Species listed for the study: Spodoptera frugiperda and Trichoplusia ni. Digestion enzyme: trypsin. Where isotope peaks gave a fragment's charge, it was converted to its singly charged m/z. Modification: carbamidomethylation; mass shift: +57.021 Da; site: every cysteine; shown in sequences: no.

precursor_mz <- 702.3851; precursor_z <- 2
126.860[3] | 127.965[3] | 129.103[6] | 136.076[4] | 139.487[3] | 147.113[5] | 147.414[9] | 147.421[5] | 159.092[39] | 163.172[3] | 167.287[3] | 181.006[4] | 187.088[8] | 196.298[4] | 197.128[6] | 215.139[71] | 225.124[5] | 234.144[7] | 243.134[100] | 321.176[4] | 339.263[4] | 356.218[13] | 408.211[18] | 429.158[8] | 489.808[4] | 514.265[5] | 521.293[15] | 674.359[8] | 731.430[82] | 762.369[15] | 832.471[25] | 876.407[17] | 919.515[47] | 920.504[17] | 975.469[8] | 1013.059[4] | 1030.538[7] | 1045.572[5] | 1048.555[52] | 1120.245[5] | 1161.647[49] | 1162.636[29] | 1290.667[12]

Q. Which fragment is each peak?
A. y1-H2O+ 129.103, y1+ 147.113, a2+ 215.139, b2-H2O+ 225.124, y2+ 234.144, b2+ 243.134, y3+ 321.176, b3+ 356.218, y4+ 408.211, y5+ 521.293, y7+ 731.430, y8+ 832.471, y9+ 919.515, y10-H2O+ 1030.538, y10+ 1048.555, y11+ 1161.647, y12+ 1290.667

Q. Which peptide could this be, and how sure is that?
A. IELESTPLLSSSK (0.99)

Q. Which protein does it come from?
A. Tether containing UBX domain for GLUT4 isoform X1 (LOC113495775, A0A7E5VQQ9, Trichoplusia ni), residues 336 to 348.

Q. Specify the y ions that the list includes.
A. y1, y2, y3, y4, y5, y7, y8, y9, y10, y11 and y12.

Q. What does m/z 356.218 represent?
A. Ion b3+ is the peak at m/z 356.218: the first 3 residues (IEL), charge 1+.